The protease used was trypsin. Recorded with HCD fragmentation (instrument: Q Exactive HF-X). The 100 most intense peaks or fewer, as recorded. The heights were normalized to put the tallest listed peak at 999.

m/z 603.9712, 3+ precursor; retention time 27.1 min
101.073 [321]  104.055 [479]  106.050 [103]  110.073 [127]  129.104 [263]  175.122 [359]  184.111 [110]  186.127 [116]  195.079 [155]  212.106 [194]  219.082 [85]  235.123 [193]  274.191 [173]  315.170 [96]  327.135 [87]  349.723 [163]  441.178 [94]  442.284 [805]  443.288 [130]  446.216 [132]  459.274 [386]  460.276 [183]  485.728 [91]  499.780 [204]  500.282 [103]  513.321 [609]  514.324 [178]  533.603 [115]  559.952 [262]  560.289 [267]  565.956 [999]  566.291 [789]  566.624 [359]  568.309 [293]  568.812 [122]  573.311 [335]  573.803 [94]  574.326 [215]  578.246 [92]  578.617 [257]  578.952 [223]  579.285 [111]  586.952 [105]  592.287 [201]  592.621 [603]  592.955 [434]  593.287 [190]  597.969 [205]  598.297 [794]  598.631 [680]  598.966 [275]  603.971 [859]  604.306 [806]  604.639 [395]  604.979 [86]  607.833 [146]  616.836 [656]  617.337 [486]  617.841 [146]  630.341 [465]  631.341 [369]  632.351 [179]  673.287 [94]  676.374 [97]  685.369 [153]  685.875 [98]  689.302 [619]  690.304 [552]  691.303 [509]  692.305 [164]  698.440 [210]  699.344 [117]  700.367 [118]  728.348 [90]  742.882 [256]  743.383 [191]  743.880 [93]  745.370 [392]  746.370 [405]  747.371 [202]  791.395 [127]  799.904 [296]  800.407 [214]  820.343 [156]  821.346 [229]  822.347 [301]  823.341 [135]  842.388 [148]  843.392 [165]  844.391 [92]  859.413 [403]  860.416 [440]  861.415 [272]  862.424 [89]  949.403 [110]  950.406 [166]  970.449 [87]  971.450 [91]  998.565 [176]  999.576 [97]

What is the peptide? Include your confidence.
NPNDHPHGGGEGKAPIGR
ID confidence: near certain

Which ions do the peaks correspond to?
* 565.96 = y17+++
* 603.97 = prec+++
* 604.31 = prec+++ isotope
* 442.28 = y4
* 598.30 = prec-NH3+++
* 566.29 = y17+++ isotope
* 598.63 = prec-NH3+++ isotope
* 616.84 = y13++
* 513.32 = y5
* 617.34 = y13++ isotope
* 604.64 = prec+++ 2nd isotope
* 175.12 = y1
* 566.62 = y17+++ 2nd isotope
* 799.90 = y16++
* 568.31 = y12++
* 598.97 = prec-NH3+++ 2nd isotope
* 742.88 = y15++
* 800.41 = y16++ isotope
* 698.44 = y7
* 597.97 = prec-H2O+++
* 499.78 = y11++
* 212.11 = b2
* 743.38 = y15++ isotope
* 514.32 = y5 isotope
* 349.72 = y7++
* 195.08 = b2-NH3
* 685.37 = y14++
* 607.83 = y13-H2O++
* 617.84 = y13++ 2nd isotope
* 443.29 = y4 isotope
* 791.40 = y16-NH3++
* 110.07 = imm(H)
* 568.81 = y12++ isotope
* 533.60 = y16+++
* 184.11 = a2
* 500.28 = y11++ isotope
* 685.88 = y14++ isotope
* 315.17 = internal-EGK
* 441.18 = b4
* 743.88 = y15++ 2nd isotope
* 327.14 = internal-PND